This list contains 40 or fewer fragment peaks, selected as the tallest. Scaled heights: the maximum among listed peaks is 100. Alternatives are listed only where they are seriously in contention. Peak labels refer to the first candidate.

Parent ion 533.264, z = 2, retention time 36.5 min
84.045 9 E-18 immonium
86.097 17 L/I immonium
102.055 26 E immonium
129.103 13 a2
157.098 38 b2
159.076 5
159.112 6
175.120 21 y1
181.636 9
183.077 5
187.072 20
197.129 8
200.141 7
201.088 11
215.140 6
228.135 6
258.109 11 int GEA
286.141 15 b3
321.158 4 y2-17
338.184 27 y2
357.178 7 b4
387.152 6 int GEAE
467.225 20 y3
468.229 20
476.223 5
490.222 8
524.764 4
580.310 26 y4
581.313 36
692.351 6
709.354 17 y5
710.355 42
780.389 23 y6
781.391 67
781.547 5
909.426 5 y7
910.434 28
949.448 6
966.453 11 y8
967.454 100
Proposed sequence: VGEAEIEYR, 99%
Mods: none; Formula: C46H72N12O17; Theoretical neutral mass: 1064.5138 Da; Intensity explained: 42%; Backbone bonds with an ion: 8 of 8; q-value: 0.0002; Precursor neutral mass: 1064.513 Da

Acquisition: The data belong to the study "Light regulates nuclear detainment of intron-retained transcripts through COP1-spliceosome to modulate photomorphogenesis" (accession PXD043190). The sample comes from Arabidopsis thaliana. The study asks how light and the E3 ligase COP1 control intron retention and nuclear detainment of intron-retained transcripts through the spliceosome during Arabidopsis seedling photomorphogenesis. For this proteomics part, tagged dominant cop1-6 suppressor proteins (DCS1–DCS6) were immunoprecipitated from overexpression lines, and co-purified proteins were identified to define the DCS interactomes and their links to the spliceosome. Sample details: genotype: DCS3 overexpression (HA tag); treatment: immunoprecipitation bait DCS3 (HA tag). Proteolysis: trypsin. MS2 spectra: HCD, acquired on Orbitrap Fusion.